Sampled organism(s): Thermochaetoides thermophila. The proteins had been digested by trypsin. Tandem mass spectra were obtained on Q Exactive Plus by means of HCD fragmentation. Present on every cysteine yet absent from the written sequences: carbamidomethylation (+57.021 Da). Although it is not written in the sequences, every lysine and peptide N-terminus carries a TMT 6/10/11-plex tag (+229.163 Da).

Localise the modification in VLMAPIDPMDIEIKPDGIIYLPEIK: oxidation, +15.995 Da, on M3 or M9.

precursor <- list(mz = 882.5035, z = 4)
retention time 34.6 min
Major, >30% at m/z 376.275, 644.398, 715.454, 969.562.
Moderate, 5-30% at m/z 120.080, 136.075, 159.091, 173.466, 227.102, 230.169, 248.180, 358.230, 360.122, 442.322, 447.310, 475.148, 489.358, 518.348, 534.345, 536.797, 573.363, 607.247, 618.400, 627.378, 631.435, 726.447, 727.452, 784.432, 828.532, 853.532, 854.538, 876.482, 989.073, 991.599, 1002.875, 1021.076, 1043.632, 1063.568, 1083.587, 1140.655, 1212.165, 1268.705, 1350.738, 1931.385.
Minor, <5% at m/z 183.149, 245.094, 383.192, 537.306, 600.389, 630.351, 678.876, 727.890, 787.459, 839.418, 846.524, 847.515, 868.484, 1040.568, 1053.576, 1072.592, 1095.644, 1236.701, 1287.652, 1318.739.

Site: M9. Peptide: VLMAPIDPM[+15.9949]DIEIKPDGIIYLPEIK. Putting the modification on M9 matches b(4) at 644.398, b(6) at 854.538 and b(7) at 969.562; putting it on M3 does not.

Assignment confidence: secure
Peak annotations: 136.075 Imm-Y; 227.102 int(PE); 230.169 cleaved tag; 245.094 int(PM[+15.9949]); 358.230 y(4)²⁺; 360.122 int(DPM[+15.9949]); 376.275 y(1); 383.192 int(PDGI); 442.322 b(2); 475.148 int(DPM[+15.9949]D); 489.358 y(2); 573.363 b(3); 600.389 y(3)-H2O; 618.400 y(3); 644.398 b(4); 715.454 y(4); 828.532 y(5); 854.538 b(6); 969.562 b(7); 991.599 y(6); 1021.076 b(14)²⁺; 1043.632 y(14)²⁺; 1212.165 b(18)²⁺; 1268.705 b(19)²⁺